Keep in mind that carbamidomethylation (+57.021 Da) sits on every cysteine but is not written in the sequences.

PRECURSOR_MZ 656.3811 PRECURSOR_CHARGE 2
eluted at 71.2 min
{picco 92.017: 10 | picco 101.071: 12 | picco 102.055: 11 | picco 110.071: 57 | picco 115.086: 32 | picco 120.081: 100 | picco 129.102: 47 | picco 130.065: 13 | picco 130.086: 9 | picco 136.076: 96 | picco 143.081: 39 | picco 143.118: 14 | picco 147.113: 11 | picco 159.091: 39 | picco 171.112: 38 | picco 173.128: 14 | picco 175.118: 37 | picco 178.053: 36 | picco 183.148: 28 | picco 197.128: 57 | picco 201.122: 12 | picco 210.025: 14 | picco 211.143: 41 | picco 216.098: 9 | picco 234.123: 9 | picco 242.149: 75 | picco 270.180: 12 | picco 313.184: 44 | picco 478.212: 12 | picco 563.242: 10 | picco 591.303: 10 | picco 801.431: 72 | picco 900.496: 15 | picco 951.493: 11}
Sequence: AAVAVVPLLSEDK - 0.99
Elemental formula: C59H102N14O19
Mass error: +2.3 ppm
Share of listed intensity explained: 37%
Cleavages seen: 8 of 12
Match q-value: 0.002
Protein match: Zinc finger CCCH domain-containing protein 11A (Zc3h11a, Q6NZF1)
Location: 682-694
Organism: Mus musculus
Precursor neutral mass: 1310.748 Da
Peak labels: 147.113 y_1, 478.212 y_4, 591.303 y_5, 801.431 y_7, 900.496 y_8, 143.081 b_2, 242.149 b_3, 313.184 b_4, 129.102 y_1-H2O, 130.086 y_1-NH3, 115.086 a_2, 270.180 internal-VAV, 102.055 Imm-E

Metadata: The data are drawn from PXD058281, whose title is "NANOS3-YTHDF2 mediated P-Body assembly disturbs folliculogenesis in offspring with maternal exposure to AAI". Biological source: Mus musculus. Sample conditions: extract: DDX6 immunoprecipitation. Enzyme used for proteolysis: trypsin. Instrument = Q Exactive HF; fragmentation = HCD.